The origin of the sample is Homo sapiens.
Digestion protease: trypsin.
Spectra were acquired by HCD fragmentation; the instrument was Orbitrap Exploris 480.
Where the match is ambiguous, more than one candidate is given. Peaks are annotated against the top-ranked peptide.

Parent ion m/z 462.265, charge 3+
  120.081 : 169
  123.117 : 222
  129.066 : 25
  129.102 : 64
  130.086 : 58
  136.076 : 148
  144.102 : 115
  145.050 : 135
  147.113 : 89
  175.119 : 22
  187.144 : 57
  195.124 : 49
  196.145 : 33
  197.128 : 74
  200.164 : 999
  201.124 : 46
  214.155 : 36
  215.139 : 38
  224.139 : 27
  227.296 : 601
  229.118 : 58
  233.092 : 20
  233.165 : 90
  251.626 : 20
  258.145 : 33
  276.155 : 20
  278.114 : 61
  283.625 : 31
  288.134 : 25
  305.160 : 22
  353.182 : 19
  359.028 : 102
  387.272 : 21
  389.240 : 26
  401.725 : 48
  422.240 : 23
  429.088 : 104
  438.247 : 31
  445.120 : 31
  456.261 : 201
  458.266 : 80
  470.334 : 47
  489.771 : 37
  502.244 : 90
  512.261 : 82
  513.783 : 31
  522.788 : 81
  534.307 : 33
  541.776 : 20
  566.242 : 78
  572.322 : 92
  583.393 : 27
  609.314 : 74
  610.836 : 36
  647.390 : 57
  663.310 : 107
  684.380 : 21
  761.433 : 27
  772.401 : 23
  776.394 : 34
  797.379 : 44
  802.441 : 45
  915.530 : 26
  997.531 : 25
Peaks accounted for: [(147.113, "y1"), (276.155, "y2"), (389.240, "y3"), (195.124, "y3(2+)"), (802.441, "y7"), (401.725, "y7(2+)"), (915.530, "y8"), (458.266, "y8(2+)"), (522.788, "y9(2+)"), (572.322, "y10(2+)"), (129.102, "y1-H2O"), (130.086, "y1-NH3"), (258.145, "y2-H2O"), (513.783, "y9-H2O(2+)"), (224.139, "b2-H2O"), (489.771, "b9-H2O(2+)"), (610.836, "b11-H2O(2+)"), (214.155, "a2"), (456.261, "precursor-H2O(3+)")]
Top candidate: QLVEIAARDIEK [0.99]
Chemical formula: C60H105N17O20 | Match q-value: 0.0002 | Source protein: Voltage-dependent calcium channel subunit alpha-2/delta-1 (CACNA2D1, P54289) | Species: Homo sapiens | Observed mass: 1383.773 Da | Residues the ladder does not order: Q1-L2, A6-D9